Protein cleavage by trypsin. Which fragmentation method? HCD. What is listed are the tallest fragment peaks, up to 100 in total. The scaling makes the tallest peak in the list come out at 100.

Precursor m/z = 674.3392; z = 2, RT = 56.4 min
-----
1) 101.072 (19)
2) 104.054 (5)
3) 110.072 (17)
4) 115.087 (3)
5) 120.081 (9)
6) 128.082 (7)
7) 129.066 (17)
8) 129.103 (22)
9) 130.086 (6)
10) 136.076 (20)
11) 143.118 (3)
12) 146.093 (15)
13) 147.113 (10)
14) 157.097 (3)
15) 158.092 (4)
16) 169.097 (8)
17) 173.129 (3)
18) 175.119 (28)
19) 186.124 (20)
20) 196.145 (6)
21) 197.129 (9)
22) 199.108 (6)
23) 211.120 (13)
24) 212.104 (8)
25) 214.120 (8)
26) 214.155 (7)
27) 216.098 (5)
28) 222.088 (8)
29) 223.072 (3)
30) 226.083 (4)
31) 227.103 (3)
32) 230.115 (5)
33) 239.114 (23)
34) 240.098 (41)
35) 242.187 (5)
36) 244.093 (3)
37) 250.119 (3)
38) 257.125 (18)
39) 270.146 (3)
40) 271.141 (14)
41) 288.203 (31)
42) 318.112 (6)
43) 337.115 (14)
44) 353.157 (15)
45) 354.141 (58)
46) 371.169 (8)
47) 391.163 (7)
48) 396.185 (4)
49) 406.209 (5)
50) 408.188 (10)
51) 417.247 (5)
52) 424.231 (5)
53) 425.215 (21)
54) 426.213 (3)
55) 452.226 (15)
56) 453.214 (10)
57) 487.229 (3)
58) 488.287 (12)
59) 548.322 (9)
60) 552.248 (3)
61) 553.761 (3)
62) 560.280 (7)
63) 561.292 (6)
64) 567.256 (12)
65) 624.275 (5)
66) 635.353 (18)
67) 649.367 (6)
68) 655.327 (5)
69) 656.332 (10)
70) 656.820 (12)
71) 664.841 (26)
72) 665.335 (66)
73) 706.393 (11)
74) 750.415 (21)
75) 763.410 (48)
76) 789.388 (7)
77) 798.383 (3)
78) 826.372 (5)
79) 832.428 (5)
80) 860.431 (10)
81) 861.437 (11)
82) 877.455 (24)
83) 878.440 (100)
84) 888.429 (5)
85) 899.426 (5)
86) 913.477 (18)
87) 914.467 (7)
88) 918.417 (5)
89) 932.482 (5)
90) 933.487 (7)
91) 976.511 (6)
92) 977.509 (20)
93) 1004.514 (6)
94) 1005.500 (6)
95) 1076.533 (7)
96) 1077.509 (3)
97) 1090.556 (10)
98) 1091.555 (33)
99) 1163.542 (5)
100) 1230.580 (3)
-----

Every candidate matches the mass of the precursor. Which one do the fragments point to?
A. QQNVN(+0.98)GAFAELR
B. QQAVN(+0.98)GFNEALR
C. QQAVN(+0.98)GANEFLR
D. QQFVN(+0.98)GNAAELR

Answer A: QQNVN(+0.98)GAFAELR. The b and y ions that match come to 12 for A, 5 for B, 4 for C and 6 for D.

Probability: 0.99
Identified fragments: y8 = 878.44; precursor-H2O²⁺ = 665.34; b3-NH3 = 354.14; y7 = 763.41; b2-NH3 = 240.10; y10 = 1091.56; y2 = 288.20; y1 = 175.12; b2-H2O = 239.11; NV-CO internal = 186.12; y9 = 977.51; a1 = 101.07; y5 = 635.35; b2 = 257.13; GA internal = 129.07; b3-H2O = 353.16; b4-H2O = 452.23; b5-H2O = 567.26; y4 = 488.29; y6 = 706.39; b4-NH3 = 453.21; y8-H2O = 860.43; imm(F) = 120.08; b3 = 371.17; NV internal = 214.12; N(+0.98)GAF internal = 391.16; y3 = 417.25; b6-H2O = 624.28; y1-NH3 = 158.09; N(+0.98)GA internal = 244.09